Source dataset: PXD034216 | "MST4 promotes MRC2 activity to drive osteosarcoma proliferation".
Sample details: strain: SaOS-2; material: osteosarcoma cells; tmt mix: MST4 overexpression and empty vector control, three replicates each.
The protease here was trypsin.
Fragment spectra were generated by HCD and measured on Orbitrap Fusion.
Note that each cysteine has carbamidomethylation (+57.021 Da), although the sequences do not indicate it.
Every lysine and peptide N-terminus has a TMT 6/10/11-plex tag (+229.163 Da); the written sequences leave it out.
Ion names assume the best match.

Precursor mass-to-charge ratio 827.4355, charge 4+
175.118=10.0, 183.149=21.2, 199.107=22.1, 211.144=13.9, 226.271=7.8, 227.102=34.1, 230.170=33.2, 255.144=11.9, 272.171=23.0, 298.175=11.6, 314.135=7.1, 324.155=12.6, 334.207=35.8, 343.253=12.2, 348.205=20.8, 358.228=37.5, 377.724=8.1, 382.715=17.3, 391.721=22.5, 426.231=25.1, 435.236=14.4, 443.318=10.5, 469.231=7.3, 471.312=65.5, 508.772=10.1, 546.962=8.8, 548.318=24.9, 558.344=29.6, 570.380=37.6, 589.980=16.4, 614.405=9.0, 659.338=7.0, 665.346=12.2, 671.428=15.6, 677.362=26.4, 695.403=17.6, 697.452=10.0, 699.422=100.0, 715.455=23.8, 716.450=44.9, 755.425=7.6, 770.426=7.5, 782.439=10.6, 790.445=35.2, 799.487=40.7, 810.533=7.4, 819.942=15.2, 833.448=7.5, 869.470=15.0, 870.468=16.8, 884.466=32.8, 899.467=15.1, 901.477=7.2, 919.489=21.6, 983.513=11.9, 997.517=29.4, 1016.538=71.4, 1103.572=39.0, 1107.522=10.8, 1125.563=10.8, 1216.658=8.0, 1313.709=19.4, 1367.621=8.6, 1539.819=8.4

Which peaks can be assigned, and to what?
* 175.118 = y1
* 183.149 = int(PL-CO)
* 199.107 = int(PE-CO)
* 211.144 = int(PL)
* 227.102 = int(PE)
* 230.170 = tag ion
* 255.144 = y2-NH3
* 272.171 = y2
* 298.175 = int(PLS)
* 314.135 = int(SPE)
* 324.155 = int(PEP)
* 343.253 = b1
* 348.205 = b4²⁺
* 382.715 = b5-H2O²⁺
* 391.721 = b5²⁺
* 426.231 = b6-H2O²⁺
* 435.236 = b6²⁺
* 443.318 = a2
* 469.231 = int(PELE)
* 471.312 = b2
* 508.772 = y8²⁺
* 546.962 = b11³⁺
* 548.318 = y4
* 558.344 = b3
* 589.980 = b12³⁺
* 665.346 = b14³⁺
* 677.362 = y5
* 695.403 = b4
* 755.425 = b10²⁺
* 770.426 = int(PEGKE)
* 782.439 = b5
* 790.445 = y6
* 819.942 = b11²⁺
* 869.470 = b6
* 884.466 = b12²⁺
* 899.467 = int(PEGKEE)
* 901.477 = y7-H2O
* 919.489 = y7
* 997.517 = b14²⁺
* 1016.538 = y8
* 1103.572 = y9
* 1216.658 = y10
* 1313.709 = y11

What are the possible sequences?
LQSHSSPEGKEEPEPLSPELEYIPR 99%